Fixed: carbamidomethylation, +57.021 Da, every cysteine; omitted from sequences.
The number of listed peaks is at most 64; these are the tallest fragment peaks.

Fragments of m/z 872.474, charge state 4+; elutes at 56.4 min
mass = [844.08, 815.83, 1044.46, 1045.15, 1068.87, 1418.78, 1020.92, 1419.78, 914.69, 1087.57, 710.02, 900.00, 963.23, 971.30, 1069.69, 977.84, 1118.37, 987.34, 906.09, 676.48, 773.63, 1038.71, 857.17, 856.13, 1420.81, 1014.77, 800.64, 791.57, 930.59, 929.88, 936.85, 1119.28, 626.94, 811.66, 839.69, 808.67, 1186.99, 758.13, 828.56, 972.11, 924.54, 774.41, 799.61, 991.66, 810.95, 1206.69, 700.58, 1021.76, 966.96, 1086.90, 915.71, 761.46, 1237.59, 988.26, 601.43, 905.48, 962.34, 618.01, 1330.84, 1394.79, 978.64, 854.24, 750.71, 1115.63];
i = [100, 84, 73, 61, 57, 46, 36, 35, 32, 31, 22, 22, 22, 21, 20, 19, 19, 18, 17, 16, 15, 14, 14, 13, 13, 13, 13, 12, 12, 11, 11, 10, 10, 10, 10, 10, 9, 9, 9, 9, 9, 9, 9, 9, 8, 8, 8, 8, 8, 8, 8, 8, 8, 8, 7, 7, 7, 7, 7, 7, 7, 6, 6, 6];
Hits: {"DIKAETDQLTHVYTLVIKPDNTYQVLIDLK": 0.99}
Modifications: none; Molecular formula: C158H256N38O50; Theoretical neutral mass: 3485.8658 Da; Matched intensity: 44%; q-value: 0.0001; Taxon: Chlamydomonas reinhardtii
What each peak is: 1044.46 is y27^3+, 1068.87 is y18^2+, 1418.78 is y12, 1020.92 is y26^3+, 1419.78 is y12 iso1, 914.69 is b16^2+, 710.02 is y12^2+, 971.30 is b17^2+, 1118.37 is y19^2+, 987.34 is y17^2+, 676.48 is b12^2+, 856.13 is b15-H2O^2+, 791.57 is y20^3+, 936.85 is y16^2+, 626.94 is b11^2+, 808.67 is b14^2+, 1186.99 is y20^2+, 758.13 is b13^2+, 828.56 is y7, 991.66 is y8, 1206.69 is y10, 700.58 is y6, 1237.59 is y21^2+, 601.43 is y5, 1115.63 is b10

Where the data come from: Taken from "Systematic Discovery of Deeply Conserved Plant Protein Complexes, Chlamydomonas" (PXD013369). Sample organism: Chlamydomonas reinhardtii. The sample: run type: fraction series; material: whole cells; fraction: 50. The enzyme used for digestion was trypsin. Dissociation method: CID. Expect fragment mass errors of up to 0.5 m/z.